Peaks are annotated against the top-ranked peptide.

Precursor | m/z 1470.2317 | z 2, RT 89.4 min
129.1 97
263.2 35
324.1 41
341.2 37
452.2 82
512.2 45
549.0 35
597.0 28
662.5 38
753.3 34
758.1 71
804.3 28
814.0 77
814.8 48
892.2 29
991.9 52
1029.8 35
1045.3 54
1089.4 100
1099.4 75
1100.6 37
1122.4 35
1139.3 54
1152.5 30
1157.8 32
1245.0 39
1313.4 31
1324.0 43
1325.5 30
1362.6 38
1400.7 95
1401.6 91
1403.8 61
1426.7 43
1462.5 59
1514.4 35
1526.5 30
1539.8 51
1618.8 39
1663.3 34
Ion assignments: [(1400.7, "y13"), (324.1, "b3"), (452.2, "b4"), (662.5, "b6"), (892.2, "b8"), (1426.7, "b13"), (1539.8, "b14"), (1618.8, "b15-H2O"), (1089.4, "y10 or y20^2+"), (1401.6, "y13 M+1")]
Likeliest peptide: ADHQPITEASYVNIPTIALCNTDSPLR
Conf.: less likely
Other candidates: ADHQPLTEASYVNIPTIALCNTDSPLR (less likely); ADHQPLTEASYVNLPTIALCNTDSPLR (less likely)
Measured neutral mass: 2938.449 Da

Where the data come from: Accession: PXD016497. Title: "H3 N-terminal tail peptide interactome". Derived from Xenopus laevis. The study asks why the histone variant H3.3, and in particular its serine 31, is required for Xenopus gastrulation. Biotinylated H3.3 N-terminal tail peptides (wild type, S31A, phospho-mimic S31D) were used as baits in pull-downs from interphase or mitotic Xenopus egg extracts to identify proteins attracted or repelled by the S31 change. Streptavidin beads carrying biotinylated H3.3 tail peptides incubated with interphase or mitotic egg extracts, washed, on-bead trypsin/LysC digestion, C18 StageTip desalting; RSLCnano nanoLC coupled to an Orbitrap Fusion Tribrid; Sequest HF search (Proteome Discoverer). Sample details: material: egg extract; extract: biotinylated H3.3 N-terminal tail peptide pull-down, streptavidin beads. For digestion, trypsin was used. MS2 fragmentation method: HCD. Fragment m/z values are accurate only to about 0.5.